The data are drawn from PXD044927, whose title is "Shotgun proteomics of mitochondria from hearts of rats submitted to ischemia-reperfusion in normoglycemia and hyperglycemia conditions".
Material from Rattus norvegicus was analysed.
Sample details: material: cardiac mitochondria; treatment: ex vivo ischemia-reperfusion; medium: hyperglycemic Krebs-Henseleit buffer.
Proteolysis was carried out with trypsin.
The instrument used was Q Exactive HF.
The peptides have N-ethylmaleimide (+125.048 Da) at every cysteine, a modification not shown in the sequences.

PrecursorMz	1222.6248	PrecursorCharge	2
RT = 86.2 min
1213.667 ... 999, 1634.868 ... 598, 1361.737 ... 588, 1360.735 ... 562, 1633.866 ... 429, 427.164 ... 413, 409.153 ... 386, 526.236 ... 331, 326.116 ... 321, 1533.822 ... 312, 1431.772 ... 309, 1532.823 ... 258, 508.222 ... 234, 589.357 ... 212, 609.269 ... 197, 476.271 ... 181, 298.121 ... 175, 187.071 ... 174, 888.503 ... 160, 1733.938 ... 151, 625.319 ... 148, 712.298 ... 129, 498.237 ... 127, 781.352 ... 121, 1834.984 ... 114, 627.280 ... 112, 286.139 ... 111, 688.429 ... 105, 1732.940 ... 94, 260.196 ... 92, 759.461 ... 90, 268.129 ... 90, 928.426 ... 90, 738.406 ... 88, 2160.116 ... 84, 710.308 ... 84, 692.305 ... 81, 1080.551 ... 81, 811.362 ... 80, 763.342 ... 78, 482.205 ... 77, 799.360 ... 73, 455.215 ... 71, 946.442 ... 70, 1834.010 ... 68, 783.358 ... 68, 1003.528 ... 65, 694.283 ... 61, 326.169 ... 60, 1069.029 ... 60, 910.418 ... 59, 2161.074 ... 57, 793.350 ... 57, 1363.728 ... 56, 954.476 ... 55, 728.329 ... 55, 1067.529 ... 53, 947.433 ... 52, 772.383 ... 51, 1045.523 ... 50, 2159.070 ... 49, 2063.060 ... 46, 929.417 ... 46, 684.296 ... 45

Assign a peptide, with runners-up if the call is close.
GEVPCTVTTAFPLDEAVLSELK (highly likely)

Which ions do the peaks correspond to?
1213.667 [y_11] | 1634.868 [y_15 isotope] | 1361.737 [y_12 isotope] | 1360.735 [y_12] | 1633.866 [y_15] | 427.164 [int(PCT)] | 409.153 [int(PCT-H2O)] | 526.236 [int(VPCT)] | 326.116 [int(PC)] | 1533.822 [y_14 isotope] | 1431.772 [y_13] | 1532.823 [y_14] | 589.357 [y_5] | 476.271 [y_4] | 298.121 [int(PC-CO)] | 187.071 [b_2] | 888.503 [y_8] | 1733.938 [y_16 isotope] | 625.319 [int(PLDEAV)] | 712.298 [b_6] | 627.280 [int(PCTVT)] | 286.139 [b_3] | 688.429 [y_6] | 1732.940 [y_16] | 260.196 [y_2] | 759.461 [y_7] | 268.129 [b_3-H2O] | 811.362 [b_7] | 455.215 [int(PLDE)] | 1003.528 [y_9] | 694.283 [b_6-H2O] | 326.169 [int(EVP)] | 793.350 [b_7-H2O] | 728.329 [int(PCTVTT)] | 2159.070 [y_19]